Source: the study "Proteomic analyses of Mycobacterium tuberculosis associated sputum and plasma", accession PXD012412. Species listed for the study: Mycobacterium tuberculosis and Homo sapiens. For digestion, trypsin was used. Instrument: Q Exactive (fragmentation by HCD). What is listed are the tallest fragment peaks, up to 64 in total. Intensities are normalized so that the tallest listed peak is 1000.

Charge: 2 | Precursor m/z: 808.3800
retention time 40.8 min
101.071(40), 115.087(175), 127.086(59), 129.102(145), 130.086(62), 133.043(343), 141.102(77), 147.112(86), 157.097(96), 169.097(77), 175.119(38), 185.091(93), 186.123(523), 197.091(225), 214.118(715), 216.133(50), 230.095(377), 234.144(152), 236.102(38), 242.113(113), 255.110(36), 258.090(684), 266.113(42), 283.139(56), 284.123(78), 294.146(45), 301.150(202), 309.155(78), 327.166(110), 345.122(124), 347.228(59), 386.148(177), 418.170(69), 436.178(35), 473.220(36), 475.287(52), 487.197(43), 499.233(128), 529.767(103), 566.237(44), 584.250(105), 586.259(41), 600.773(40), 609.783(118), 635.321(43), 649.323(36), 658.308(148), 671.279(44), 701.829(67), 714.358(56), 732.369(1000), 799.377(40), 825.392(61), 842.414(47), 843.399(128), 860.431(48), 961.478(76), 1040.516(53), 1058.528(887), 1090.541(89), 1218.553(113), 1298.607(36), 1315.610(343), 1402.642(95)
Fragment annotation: 147.112: y_1, 234.144: y_2, 347.228: y_3, 475.287: y_4, 635.321: y_5, 732.369: y_6, 860.431: y_7, 961.478: y_8, 1058.528: y_9, 529.767: y_9²⁺, 1218.553: y_10, 609.783: y_10²⁺, 1315.610: y_11, 658.308: y_11²⁺, 1402.642: y_12, 701.829: y_12²⁺, 214.118: b_2, 301.150: b_3, 129.102: y_1-H2O, 130.086: y_1-NH3, 216.133: y_2-H2O, 714.358: y_6-H2O, 842.414: y_7-H2O, 843.399: y_7-NH3, 1040.516: y_9-H2O, 600.773: y_10-H2O²⁺, 197.091: b_2-NH3, 283.139: b_3-H2O, 284.123: b_3-NH3, 186.123: a_2, 799.377: parent-H2O²⁺, 157.097: int(SP-CO), 185.091: int(SP), 230.095: int(PC[Carbamidomethyl]-CO), 258.090: int(PC[Carbamidomethyl]), 309.155: int(PTQ-H2O), 327.166: int(PTQ), 345.122: int(SPC[Carbamidomethyl]), 386.148: int(QPC[Carbamidomethyl]), 487.197: int(C[Carbamidomethyl]PTQ), 499.233: int(PC[Carbamidomethyl]QL), 584.250: int(PC[Carbamidomethyl]PTQ), 101.071: imm Q, 133.043: imm C(cam)
What it could be:
1. NVSPC[Carbamidomethyl]PTQPC[Carbamidomethyl]QLSK (confidence 0.99)
Modified residues: carbamidomethylation on C5 and carbamidomethylation on C10
Elemental formula: C66H110N20O23S2
Precursor mass error: -2.5 ppm
Bond coverage: 12 of 13
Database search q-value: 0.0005
From protein: NPC intracellular cholesterol transporter 2 (NPC2, P61916)
Protein positions: 38-51
Measured neutral mass: 1614.745 Da
Cleavage: one end was not made by the enzyme
Residues the ladder does not order: N1-V2